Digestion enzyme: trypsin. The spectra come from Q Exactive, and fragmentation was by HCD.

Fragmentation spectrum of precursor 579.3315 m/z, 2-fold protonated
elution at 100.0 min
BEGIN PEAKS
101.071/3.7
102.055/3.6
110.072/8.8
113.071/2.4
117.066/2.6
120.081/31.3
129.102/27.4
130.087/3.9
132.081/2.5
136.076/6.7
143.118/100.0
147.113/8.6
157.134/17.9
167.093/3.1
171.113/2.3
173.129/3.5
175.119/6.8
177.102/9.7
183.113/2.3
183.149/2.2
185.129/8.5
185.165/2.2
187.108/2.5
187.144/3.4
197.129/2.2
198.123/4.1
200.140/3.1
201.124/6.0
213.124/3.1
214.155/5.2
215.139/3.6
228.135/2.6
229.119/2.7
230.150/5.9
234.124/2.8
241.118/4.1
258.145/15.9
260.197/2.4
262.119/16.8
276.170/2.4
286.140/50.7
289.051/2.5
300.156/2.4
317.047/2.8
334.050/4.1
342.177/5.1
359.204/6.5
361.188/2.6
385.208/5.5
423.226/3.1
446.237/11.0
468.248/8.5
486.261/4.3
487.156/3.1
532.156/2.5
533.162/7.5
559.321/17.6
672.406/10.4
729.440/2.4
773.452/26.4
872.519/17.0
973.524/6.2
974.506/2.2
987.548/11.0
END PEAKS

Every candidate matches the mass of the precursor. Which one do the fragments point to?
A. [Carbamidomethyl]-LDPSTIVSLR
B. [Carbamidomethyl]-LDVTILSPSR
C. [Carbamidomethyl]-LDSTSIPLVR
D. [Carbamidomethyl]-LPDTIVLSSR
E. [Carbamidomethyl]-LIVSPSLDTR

Choice B ([Carbamidomethyl]-LDVTILSPSR). b and y ions that find a matching peak: 5 for A, 12 for B, 5 for C, 3 for D and 4 for E.

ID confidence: 85%
Ion assignments:
- y1, 175.119
- y3, 359.204
- y4, 446.237
- y5, 559.321
- y6, 672.406
- y7, 773.452
- y8, 872.519
- y9, 987.548
- b1, 171.113
- b2, 286.140
- b3, 385.208
- b4, 486.261
- y3-NH3, 342.177
- b4-H2O, 468.248
- a1, 143.118
- a2, 258.145
- internal VT-CO, 173.129
- internal VT-H2O, 183.113
- internal TI-CO, 187.144
- internal TI-H2O, 197.129
- internal VT, 201.124
- internal TI, 215.139